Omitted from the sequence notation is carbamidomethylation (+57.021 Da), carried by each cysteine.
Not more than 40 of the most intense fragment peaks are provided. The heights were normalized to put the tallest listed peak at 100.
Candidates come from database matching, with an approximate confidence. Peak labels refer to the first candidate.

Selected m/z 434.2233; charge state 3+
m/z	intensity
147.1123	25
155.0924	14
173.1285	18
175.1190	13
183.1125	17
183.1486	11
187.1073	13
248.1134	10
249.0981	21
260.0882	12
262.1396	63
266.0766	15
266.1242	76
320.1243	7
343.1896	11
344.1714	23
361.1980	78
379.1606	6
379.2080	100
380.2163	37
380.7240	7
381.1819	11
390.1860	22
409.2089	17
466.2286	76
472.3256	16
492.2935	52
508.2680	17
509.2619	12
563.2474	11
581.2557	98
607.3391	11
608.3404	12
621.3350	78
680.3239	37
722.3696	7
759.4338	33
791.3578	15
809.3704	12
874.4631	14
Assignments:
147.11  y1
262.14  y2
409.21  y3
466.23  y4
581.26  y5
680.32  y6
809.37  y7
266.12  b2
379.21  b3
492.29  b4
621.34  b5
563.25  y5-H2O
791.36  y7-H2O
509.26  y9-H2O^2+
248.11  b2-H2O
249.10  b2-NH3
361.20  b3-H2O
320.12  int. DGF
Best candidate: HQLLEVDGFDK
Conf.: high
Lower-ranked matches: none
Monoisotopic mass: 1299.6459 Da
Precursor error: +1.7 ppm
Explained intensity: 70%
Bond coverage: 9 of 10
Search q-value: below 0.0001
Neutral mass: 1299.648 Da

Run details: Experimental condition: organism: Bdellovibrio bacteriovorus; material: cells; extract: whole cell extract; method: Q Exactive, HCD, 120 min gradient. The peptides come from proteins digested with trypsin. How were the ions fragmented? By HCD.